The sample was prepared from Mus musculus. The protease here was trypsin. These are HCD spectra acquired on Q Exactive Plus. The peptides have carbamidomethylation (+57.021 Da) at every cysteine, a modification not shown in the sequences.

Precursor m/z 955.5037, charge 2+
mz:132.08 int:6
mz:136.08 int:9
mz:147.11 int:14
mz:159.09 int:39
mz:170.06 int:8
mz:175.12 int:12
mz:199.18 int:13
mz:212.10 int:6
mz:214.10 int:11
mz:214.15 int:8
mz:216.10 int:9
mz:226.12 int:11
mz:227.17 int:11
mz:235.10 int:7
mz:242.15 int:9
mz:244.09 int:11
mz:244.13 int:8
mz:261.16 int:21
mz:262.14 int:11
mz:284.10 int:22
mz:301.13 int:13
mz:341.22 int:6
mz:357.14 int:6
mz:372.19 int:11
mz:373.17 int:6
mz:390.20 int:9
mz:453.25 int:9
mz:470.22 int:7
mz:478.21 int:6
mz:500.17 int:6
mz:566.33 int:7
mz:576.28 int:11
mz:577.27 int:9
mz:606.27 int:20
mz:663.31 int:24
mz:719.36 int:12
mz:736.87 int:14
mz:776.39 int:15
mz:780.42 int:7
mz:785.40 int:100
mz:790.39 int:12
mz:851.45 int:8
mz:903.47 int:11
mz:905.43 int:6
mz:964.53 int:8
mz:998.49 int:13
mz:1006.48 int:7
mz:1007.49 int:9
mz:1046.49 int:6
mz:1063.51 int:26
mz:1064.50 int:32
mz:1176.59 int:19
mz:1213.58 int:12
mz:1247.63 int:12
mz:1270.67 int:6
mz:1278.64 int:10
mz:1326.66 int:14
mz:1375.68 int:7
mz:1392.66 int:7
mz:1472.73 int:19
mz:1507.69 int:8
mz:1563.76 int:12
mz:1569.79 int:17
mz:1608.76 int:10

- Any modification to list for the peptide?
  No, none.

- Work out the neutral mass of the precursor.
  Taking the proton mass 1.00728 off the m/z and then multiplying by 2 gives 1908.993 Da.

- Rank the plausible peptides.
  {"IINPPQACILAIGASEDK": "98%"}

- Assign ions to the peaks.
  147.11 -> y1, 199.18 -> a2, 216.10 -> int. GAS, 227.17 -> b2, 242.15 -> int. AIG, 244.13 -> y2-H2O, 262.14 -> y2, 341.22 -> b3, 373.17 -> y3-H2O, 478.21 -> y4, 606.27 -> y6, 719.36 -> y7, 736.87 -> y14^2, 776.39 -> y15-H2O^2, 785.40 -> y15^2, 790.39 -> y8, 903.47 -> y9, 1176.59 -> y11, 1247.63 -> y12, 1375.68 -> y13, 1472.73 -> y14, 1569.79 -> y15

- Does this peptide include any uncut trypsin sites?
  No.

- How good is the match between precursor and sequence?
  A theoretical m/z of 955.5062 puts the error at -2.6 ppm.